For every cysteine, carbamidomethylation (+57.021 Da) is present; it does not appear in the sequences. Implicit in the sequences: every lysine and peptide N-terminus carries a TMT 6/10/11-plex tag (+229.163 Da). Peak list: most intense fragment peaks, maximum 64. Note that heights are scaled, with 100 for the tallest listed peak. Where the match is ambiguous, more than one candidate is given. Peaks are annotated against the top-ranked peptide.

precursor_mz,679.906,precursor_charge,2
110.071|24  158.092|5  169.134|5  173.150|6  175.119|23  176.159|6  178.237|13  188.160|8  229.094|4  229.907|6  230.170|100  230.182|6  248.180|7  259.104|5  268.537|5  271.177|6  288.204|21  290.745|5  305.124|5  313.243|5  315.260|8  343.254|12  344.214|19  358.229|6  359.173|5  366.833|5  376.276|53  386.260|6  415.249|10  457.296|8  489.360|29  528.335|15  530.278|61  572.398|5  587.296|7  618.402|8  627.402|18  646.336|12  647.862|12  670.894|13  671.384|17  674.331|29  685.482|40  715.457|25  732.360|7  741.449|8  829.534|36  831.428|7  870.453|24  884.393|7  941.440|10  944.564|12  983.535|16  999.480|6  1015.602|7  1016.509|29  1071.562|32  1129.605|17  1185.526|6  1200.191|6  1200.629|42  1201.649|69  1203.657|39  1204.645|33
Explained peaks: y1 +K 376.28 | y2 +L 489.36 | y4 +PV 685.48 | y6 +GS 829.53 | y7 +D 944.56 | y8 +A 1015.60 | b1 +N 344.21 | b2 +A 415.25 | b3 +D 530.28 | b4 +G 587.30 | b5 +S 674.33 | b7 +PV 870.45 | b8 +L 983.54 | a5 646.34 | cleaved tag 230.17
Sequences that fit:
1) NADGSPVLK, probability 99%
Modified residues: only the fixed ones; Theoretical neutral mass: 1357.7971 Da; Bond coverage: 7 of 8; Protein match: Glutathione synthetase (GSS, A0ABI8A7W8); Position in protein: 133-141; Organism: Felis catus; Observed mass: 1357.797 Da

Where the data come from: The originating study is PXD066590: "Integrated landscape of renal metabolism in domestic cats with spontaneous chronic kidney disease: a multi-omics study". The biological material was derived from Felis catus. The sample: material: kidney cortex. Digestion enzyme: trypsin. The data come from Orbitrap Fusion Lumos.